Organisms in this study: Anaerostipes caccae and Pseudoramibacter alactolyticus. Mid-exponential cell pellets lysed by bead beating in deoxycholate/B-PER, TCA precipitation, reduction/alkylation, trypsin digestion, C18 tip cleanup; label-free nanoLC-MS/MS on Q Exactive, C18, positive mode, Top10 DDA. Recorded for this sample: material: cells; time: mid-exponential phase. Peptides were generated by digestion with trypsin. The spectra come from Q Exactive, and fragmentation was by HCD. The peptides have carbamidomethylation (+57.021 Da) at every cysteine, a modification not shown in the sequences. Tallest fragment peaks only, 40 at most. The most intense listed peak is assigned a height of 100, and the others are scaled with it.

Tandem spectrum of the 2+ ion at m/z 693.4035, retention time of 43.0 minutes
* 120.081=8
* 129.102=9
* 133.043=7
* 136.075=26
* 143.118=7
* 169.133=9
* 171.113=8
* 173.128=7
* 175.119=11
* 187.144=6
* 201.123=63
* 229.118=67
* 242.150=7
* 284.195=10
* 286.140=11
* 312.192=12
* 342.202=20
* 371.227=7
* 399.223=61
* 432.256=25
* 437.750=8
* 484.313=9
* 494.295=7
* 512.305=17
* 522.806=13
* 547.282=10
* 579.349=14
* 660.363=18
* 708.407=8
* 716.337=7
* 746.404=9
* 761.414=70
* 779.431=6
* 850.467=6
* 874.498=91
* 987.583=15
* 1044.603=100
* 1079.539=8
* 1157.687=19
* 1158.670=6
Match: DLIGIITIDREK
Confidence: near certain, 99%
Runners-up: n/a
PTMs: none | Elemental formula: C61H108N16O20 | Monoisotopic mass: 1384.7926 Da | Precursor error: -0.1 ppm | Share of listed intensity explained: 81% | Cleavages seen: 8 of 11 | Protein match: short-chain-enoyl-CoA hydratase (crt, E6MHW1) | Location: 10-21 | Species: Pseudoramibacter alactolyticus | Precursor neutral mass: 1384.792 Da | Stretches of unproven order: D1-L2, R10-K12
Fragment ions: 129.10 y1-H2O, 143.12 int. IG-CO, 171.11 int. IG, 201.12 a2, 229.12 b2, 284.20 int. LIG, 342.20 b3, 371.23 a4, 399.22 b4, 432.26 y3, 437.75 y7++, 484.31 a5, 494.30 y8++, 512.31 b5, 522.81 y9++, 547.28 y4, 579.35 y10++, 660.36 y5, 761.41 y6, 874.50 y7, 987.58 y8, 1044.60 y9, 1157.69 y10